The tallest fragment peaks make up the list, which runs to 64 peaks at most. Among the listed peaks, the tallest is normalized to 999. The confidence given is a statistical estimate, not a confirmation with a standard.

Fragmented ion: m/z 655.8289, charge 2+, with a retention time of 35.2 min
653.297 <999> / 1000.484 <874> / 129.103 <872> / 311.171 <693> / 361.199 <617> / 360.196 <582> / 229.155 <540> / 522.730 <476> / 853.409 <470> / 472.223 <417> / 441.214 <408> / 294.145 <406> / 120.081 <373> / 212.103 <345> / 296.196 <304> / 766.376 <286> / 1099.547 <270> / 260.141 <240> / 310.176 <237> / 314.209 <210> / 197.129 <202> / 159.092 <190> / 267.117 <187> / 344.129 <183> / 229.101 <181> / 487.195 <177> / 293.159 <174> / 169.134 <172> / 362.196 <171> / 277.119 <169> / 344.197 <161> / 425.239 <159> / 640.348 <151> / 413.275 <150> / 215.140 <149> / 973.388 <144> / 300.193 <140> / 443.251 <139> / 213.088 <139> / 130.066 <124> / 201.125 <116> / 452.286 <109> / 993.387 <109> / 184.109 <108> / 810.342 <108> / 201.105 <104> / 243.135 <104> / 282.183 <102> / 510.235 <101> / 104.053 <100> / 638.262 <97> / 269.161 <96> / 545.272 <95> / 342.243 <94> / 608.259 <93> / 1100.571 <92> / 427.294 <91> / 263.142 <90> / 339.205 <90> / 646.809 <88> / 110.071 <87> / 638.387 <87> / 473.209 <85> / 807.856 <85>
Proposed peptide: NPVFSLPDMKY
P(correct): 99%
Modified residues: none
Theoretical neutral mass: 1309.6377 Da
Precursor error: +4.3 ppm
Matched intensity: 44%
Bonds covered: 7 of 10
Protein match: sulfate adenylyltransferase (SAMN02745219_03055, A0A1M6L4S9)
Order not fixed by the main ion series: N1-P2, P7-D8, K10-Y11
Fragment ions: 310.176 y2 | 441.214 y3 | 653.297 y5 | 766.376 y6 | 853.409 y7 | 1000.484 y8 | 1099.547 y9 | 212.103 b2 | 311.171 b3 | 545.272 b5 | 293.159 b3-H2O | 294.145 b3-NH3 | 640.348 b6-H2O | 184.109 a2 | 344.129 PDM internal | 344.197 PVF internal | 472.223 PDMK internal | 104.053 immonium M | 120.081 immonium F

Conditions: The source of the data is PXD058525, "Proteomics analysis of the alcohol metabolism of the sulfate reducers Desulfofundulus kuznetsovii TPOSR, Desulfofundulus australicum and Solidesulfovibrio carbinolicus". Cleaved with trypsin. Instrument: Orbitrap Exploris 480; fragmentation: HCD.